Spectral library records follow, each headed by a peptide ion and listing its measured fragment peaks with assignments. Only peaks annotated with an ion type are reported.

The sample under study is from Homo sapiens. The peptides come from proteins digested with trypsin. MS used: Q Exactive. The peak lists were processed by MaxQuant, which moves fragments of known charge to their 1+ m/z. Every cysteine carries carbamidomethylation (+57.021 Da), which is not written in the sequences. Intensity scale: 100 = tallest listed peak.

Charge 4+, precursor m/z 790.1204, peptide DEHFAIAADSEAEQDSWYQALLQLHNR
101.071=16 (imm. Q)
102.055=39 (imm. E)
110.072=27 (imm. H)
115.087=6 (int. AA-CO)
120.081=17 (imm. F)
136.076=27 (imm. Y)
143.082=9 (int. AA)
159.091=39 (imm. W)
173.091=9 (int. EA-CO)
175.072=5 (int. DS-CO)
175.119=25 (y1)
185.055=9 (int. DS-H2O)
187.071=5 (int. AD)
200.103=4 (int. QA)
201.087=18 (int. EA)
203.066=6 (int. DS)
217.082=14 (a2)
227.066=5 (b2-H2O)
240.097=13 (int. EQ-H2O)
242.150=17 (int. LQ)
244.092=13 (int. QD)
246.122=4 (int. SW-CO)
258.108=14 (int. EQ)
274.117=5 (int. SW)
289.161=20 (y2)
292.128=6 (int. YQ)
363.164=3 (int. YQA)
364.124=5 (b3-H2O)
382.137=35 (b3)
409.194=4 (y3-NH3)
426.221=36 (y3)
501.208=4 (a4)
529.204=41 (b4)
539.303=45 (y4)
600.240=100 (b5)
650.337=8 (y5-NH3)
667.361=55 (y5)
685.329=14 (a6)
713.324=89 (b6)
721.386=4 (y11²⁺)
763.427=3 (y6-NH3)
780.446=70 (y6)
784.359=71 (b7)
822.410=18 (y13²⁺)
855.399=34 (b8)
877.933=13 (y14-NH3²⁺)
893.530=62 (y7)
942.465=4 (y15-NH3²⁺)
964.571=77 (y8)
970.420=30 (b9)
986.495=4 (y16²⁺)
1039.441=26 (b10-H2O)
1057.452=6 (b10)
1075.586=5 (y9-NH3)
1092.629=60 (y9)
1168.491=9 (b11-H2O)
1255.694=62 (y10)
1528.802=16 (y12)
1771.878=13 (y14)
Confidence in the match: 0.99

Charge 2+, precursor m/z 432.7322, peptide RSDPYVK
101.108=1 (imm. K)
112.087=3 (imm. R-NH3)
129.102=32 (y1-H2O)
130.086=31 (y1-NH3)
136.075=27 (imm. Y)
147.113=39 (y1)
228.170=1 (y2-H2O)
233.128=8 (int. PY-CO)
244.140=3 (b2)
246.181=18 (y2)
261.123=15 (int. PY)
341.156=3 (b3-H2O)
342.138=7 (b3-NH3)
359.167=100 (b3)
409.242=4 (y3)
456.219=30 (b4)
506.296=22 (y4)
591.287=28 (a5)
619.282=57 (b5)
690.355=28 (a6)
718.349=14 (b6)
864.454=17 (p)
Confidence in the match: 0.99

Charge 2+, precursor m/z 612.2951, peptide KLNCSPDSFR
101.108=9 (a1)
112.087=3 (imm. R-NH3)
120.081=5 (imm. F)
158.092=4 (y1-NH3)
175.119=24 (y1)
213.086=1 (int. PD)
214.191=5 (a2)
224.175=8 (b2-H2O)
225.158=4 (b2-NH3)
228.133=2 (int. LN)
242.185=7 (b2)
275.080=8 (int. NC)
300.118=3 (int. SPD)
305.160=2 (y2-NH3)
322.186=3 (y2)
338.216=4 (b3-H2O)
339.201=6 (b3-NH3)
356.228=4 (b3)
362.112=2 (int. NCS)
392.191=2 (y3-NH3)
409.219=43 (y3)
499.234=1 (b4-NH3)
524.247=2 (y4)
586.260=3 (b5-NH3)
603.290=4 (b5)
603.782=11 (p-NH3²⁺)
604.274=15 (y5-NH3)
621.298=31 (y5)
708.329=31 (y6)
815.370=6 (b7)
851.336=3 (y7-NH3)
868.359=36 (y7)
965.378=14 (y8-NH3)
982.402=100 (y8)
1078.461=3 (y9-NH3)
1095.486=64 (y9)
1223.578=79 (p)
Confidence in the match: 0.99

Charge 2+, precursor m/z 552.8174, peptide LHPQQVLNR
110.071=13 (imm. H)
175.118=4 (y1)
223.154=12 (a2)
226.117=5 (int. PQ)
251.149=37 (b2)
354.175=3 (int. PQQ)
402.244=2 (y3)
453.244=3 (int. PQQV)
501.312=2 (y4)
612.344=1 (y5-NH3)
629.371=6 (y5)
703.379=2 (b6)
740.403=2 (y6-NH3)
757.428=6 (y6)
837.461=4 (y7-NH3)
854.480=100 (y7)
991.538=4 (y8)
Confidence in the match: 0.99